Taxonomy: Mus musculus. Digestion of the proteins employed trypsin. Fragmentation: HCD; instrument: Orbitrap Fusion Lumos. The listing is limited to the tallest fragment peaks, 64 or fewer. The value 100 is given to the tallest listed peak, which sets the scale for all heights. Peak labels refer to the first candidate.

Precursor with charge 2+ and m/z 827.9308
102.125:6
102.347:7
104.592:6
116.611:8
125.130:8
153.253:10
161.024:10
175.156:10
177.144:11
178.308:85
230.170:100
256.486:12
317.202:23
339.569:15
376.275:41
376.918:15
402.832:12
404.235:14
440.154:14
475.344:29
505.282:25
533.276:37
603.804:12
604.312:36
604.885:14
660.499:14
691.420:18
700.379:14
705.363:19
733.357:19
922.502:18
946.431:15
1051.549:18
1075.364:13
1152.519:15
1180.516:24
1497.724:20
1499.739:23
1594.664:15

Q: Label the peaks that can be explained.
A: 230.170 (intact tag); 317.202 (b1); 376.275 (y1); 404.235 (b2); 475.344 (y2); 505.282 (a3); 533.276 (b3); 604.312 (b4); 691.420 (y4); 705.363 (a5); 733.357 (b5); 922.502 (y7); 946.431 (b8-H2O); 1051.549 (y8); 1152.519 (a10); 1180.516 (b10)

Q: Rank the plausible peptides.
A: [TMT6plex]-SSEAESGSSEVK[TMT6plex]
Probability correct: 99%

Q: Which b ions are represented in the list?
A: b1, b2, b3, b4, b5 and b10.

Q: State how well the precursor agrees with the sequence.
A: Calculated m/z: 827.9304; error: +0.4 ppm.

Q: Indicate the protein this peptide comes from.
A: Small ribosomal subunit protein mS22 (Mrps22, Q9CXW2), residues 54 to 65.

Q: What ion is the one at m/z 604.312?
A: mz=604.312; ion=b4; description=the first 4 residues (SSEA), charge 1+